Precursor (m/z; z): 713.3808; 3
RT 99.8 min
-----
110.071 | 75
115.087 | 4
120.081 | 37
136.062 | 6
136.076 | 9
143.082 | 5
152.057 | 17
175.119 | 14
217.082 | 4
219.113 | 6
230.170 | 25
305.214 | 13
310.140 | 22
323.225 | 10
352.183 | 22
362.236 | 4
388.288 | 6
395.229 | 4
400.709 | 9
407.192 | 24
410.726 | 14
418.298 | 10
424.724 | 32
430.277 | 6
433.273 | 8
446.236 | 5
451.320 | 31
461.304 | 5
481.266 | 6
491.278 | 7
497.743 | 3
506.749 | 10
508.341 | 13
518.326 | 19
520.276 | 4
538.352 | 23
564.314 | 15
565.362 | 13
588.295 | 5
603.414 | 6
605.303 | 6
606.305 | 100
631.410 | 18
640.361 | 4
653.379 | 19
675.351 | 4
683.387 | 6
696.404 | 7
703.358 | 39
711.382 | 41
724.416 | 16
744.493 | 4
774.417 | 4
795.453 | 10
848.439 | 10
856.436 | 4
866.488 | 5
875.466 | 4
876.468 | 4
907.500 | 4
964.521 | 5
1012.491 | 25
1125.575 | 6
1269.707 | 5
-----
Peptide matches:
1) (+304.21)-GEDPPPDIFAAADSK(+304.21) - 99%
Modified residues: a TMTpro tag on the N-terminus and a TMTpro tag on K15
Calculated mass: 2137.1188 Da
Mass error: +0.8 ppm
Explained intensity: 44%
Backbone bonds with an ion: 12 of 14
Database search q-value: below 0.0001
Species: Homo sapiens
Observed mass: 2137.121 Da
Residues the ladder does not order: P5-D7
Matched peaks:
606.31 b3
703.36 b4
120.08 imm. F
451.32 y1
1012.49 b7
407.19 internal DPPP
538.35 y2
310.14 internal DPP
653.38 y3
724.42 y4
305.21 cleaved tag
795.45 y5
491.28 b2
1125.58 b8
866.49 y6
588.30 b3-H2O
362.24 b1
520.28 internal PPPDI
Looks chimeric with: (+304.21)-QMFHIITGPNMGGK(+304.21), 3+, precursor 713.73. Ions: y2 508.34, b2 564.31, y3 565.36, y4 696.40, b3 711.38, b4 848.44, y6 907.50, y7 964.52

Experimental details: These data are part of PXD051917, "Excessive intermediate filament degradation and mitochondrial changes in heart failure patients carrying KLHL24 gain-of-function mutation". The biological source of the sample is Homo sapiens. For digestion, trypsin was used. Acquisition details: instrument Orbitrap Exploris 480, fragmentation HCD.